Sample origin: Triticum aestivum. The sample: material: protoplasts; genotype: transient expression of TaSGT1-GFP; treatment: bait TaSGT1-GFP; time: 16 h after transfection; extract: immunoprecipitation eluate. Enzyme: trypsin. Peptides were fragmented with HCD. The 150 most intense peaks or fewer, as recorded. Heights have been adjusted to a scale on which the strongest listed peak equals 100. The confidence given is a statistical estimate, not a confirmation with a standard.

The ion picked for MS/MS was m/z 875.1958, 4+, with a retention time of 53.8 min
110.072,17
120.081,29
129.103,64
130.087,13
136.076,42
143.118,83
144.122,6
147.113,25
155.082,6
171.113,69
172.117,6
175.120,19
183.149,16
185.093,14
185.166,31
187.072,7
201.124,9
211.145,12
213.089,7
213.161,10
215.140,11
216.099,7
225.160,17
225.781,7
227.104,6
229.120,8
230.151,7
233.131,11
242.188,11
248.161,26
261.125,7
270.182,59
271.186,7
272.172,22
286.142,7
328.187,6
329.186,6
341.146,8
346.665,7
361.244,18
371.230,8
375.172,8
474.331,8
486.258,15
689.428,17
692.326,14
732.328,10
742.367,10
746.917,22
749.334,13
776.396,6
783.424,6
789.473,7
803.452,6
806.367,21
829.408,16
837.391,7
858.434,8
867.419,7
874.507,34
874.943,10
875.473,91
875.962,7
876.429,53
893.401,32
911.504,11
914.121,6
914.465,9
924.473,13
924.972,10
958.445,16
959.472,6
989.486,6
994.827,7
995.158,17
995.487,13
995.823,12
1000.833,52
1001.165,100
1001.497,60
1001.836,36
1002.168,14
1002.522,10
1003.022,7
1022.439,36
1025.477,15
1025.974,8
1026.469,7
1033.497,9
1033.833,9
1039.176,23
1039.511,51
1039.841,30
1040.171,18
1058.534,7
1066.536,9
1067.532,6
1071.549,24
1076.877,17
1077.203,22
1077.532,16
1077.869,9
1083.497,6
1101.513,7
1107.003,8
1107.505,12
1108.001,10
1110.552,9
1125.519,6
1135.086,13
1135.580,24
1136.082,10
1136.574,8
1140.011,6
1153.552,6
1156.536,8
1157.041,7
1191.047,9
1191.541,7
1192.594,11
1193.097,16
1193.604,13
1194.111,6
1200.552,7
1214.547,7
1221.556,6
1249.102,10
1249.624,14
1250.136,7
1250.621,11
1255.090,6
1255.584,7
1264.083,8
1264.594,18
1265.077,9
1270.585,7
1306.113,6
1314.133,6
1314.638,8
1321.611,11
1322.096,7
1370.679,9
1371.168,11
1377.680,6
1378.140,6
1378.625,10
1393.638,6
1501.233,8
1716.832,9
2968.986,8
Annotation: 147.113 = y(1) +K | 248.161 = y(2) +T | 361.244 = y(3) +L | 474.331 = y(4) +I | 689.428 = y(6) +SQ | 924.473 = y(16)²⁺ | 1002.522 = y(17)²⁺ +R | 1066.536 = y(18)²⁺ +Q | 1135.086 = y(19)²⁺ +H | 1192.594 = y(20)²⁺ +D | 1370.679 = y(23)²⁺ +NEL | 914.121 = y(23)³⁺ | 1000.833 = y(25)³⁺ +PY | 1039.176 = y(26)³⁺ +D | 1076.877 = y(27)³⁺ +I | 171.113 = b(2) +GL | 270.182 = b(3) +V | 129.103 = y(1)-H2O | 130.087 = y(1)-NH3 | 230.151 = y(2)-H2O | 143.118 = a(2) | 242.188 = a(3) | 328.187 = internal VID | 110.072 = H immonium | 136.076 = Y immonium | 144.122 = a(2) M+1 | 172.117 = b(2) M+1 | 271.186 = b(3) M+1 | 924.972 = y(16)²⁺ M+1 | 1001.165 = y(25)³⁺ M+1 | 1001.497 = y(25)³⁺ M+2 | 1001.836 = y(25)³⁺ M+3 | 1003.022 = y(17)²⁺ M+1 | 1039.511 = y(26)³⁺ M+1 | 1039.841 = y(26)³⁺ M+2 | 1040.171 = y(26)³⁺ M+3 | 1077.203 = y(27)³⁺ M+1 | 1077.532 = y(27)³⁺ M+2 | 1077.869 = y(27)³⁺ M+3 | 1135.580 = y(19)²⁺ M+1 | 1136.082 = y(19)²⁺ M+2 | 1136.574 = y(19)²⁺ M+3 | 1193.097 = y(20)²⁺ M+1 | 1193.604 = y(20)²⁺ M+2 | 1194.111 = y(20)²⁺ M+3
Best match: GLVIDPYNELDHQRPPNQTETEYVSQILTK
Match confidence: 0.99
Modified residues: none | Elemental formula: C154H241N41O52 | Calculated monoisotopic mass: 3496.7474 Da | Precursor error: +1.9 ppm | Intensity explained: 46% | Neutral mass: 3496.754 Da | Residues the ladder does not order: G1-L2, P6-Y7, N8-L10, P15-V24, S25-Q26